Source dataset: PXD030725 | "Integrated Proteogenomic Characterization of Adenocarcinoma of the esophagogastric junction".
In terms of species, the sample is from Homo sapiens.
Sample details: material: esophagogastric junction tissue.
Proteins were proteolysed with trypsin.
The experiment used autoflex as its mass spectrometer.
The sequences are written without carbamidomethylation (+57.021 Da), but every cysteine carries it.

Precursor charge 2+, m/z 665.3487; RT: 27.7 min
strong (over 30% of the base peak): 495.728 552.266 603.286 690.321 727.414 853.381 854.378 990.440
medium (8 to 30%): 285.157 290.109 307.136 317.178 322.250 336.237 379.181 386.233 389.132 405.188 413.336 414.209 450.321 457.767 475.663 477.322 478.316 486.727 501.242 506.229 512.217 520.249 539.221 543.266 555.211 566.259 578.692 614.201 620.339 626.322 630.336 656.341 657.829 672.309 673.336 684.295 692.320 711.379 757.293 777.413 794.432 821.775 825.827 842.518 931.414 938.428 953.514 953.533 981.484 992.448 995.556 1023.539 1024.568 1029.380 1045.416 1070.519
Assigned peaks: {"322.25": "b3-H2O", "414.21": "internal LHY", "477.32": "b4", "486.73": "y8-H2O^2", "495.73": "y8^2", "501.24": "internal LHYS", "543.27": "y9-H2O^2", "552.27": "y9^2", "603.29": "y5", "656.34": "prec-H2O^2", "672.31": "y6-H2O", "690.32": "y6", "727.41": "b6", "853.38": "y7", "854.38": "y7+i", "990.44": "y8"}
Possible peptides:
- LLLHYSPQACK	confident
Modified residues: only the fixed ones
Intensity explained: 46%
Cleavages seen: 5 of 10
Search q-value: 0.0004
Source protein: Neurobeachin-like protein 2 (NBEAL2, Q6ZNJ1)
Location: 845-855
Protein's organism: Homo sapiens